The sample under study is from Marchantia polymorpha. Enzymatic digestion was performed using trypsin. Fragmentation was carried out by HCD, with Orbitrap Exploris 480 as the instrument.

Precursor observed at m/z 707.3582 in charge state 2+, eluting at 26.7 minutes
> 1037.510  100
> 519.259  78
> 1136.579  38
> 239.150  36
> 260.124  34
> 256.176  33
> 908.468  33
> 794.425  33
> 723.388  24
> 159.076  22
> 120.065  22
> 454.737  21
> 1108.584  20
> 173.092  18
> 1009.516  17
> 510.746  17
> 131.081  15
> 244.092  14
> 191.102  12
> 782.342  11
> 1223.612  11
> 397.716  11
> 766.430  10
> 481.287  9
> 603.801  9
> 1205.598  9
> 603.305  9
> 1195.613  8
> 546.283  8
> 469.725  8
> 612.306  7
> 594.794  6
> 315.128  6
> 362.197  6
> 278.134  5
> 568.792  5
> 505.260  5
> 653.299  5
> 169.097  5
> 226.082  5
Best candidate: VRPQGGQANEVSAT [99%]
PTMs: none
Bond coverage: 9 of 13
Taxon: Marchantia polymorpha
Termini: one end was not made by the enzyme
Marked peaks: y1 120.065, internal-SA-CO 131.081, internal-SA 159.076, y2-H2O 173.092, y2 191.102, internal-NE-H2O 226.082, b2-NH3 239.150, internal-NE 244.092, b2 256.176, y3-H2O 260.124, y3 278.134, internal-ANE 315.128, b7^2+ 362.197, b8^2+ 397.716, b9^2+ 454.737, b4 481.287, b10-NH3^2+ 510.746, b10^2+ 519.259, b11^2+ 568.792, b12-H2O^2+ 603.305, b12-NH3^2+ 603.801, b12^2+ 612.306, b7 723.388, a8 766.430, b8 794.425, b9 908.468, a10 1009.516, b10 1037.510, a11 1108.584, b11 1136.579, a12 1195.613, b12-H2O 1205.598, b12 1223.612